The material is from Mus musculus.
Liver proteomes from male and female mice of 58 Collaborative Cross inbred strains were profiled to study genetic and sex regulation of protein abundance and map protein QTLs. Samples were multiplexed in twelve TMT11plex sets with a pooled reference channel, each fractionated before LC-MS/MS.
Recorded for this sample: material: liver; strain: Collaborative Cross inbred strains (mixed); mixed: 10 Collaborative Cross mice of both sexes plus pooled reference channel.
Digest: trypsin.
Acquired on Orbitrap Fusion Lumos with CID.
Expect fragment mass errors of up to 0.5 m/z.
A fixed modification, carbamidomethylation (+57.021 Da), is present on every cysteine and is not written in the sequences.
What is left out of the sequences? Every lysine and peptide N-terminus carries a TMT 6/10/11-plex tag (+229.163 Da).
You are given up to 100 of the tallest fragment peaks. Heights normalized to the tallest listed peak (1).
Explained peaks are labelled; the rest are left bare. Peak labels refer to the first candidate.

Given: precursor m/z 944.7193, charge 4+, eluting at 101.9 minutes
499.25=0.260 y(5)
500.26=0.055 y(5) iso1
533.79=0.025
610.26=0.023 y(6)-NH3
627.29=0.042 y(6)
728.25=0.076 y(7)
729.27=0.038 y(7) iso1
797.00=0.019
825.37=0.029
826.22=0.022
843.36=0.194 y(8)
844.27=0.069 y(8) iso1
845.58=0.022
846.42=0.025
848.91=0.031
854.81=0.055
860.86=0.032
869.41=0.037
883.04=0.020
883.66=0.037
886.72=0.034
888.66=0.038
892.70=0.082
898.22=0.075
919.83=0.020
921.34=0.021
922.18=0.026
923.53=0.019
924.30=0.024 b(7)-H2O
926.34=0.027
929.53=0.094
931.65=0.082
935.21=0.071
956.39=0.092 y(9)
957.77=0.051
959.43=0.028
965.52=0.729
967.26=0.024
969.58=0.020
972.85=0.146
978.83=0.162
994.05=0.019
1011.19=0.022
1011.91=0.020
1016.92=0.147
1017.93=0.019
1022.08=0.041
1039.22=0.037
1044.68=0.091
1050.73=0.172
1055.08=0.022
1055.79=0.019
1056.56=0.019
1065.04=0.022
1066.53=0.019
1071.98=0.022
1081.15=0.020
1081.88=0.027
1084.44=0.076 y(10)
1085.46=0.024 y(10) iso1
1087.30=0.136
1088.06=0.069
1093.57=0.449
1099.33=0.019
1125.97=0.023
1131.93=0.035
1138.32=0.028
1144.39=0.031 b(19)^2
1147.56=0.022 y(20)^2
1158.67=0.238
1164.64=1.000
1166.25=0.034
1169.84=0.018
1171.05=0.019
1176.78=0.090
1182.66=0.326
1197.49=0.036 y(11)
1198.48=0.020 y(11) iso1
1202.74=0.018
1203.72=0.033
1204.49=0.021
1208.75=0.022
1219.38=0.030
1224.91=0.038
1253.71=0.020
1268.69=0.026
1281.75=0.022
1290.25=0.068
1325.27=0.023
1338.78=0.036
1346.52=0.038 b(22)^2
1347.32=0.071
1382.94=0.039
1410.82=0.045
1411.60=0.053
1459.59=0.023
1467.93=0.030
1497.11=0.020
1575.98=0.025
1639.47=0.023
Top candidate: NGNPNSEGLPSWPVLDHDEQYLQLDTQPAVGR
Posterior probability: 99%
Competing matches: none
Mods: only the fixed ones; Monoisotopic mass: 3774.8441 Da; Precursor error: +1.1 ppm; Matched intensity: 16%; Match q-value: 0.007; Order not fixed by the main ion series: N1-W12, P13-E19, Q20-Y21, P28-R32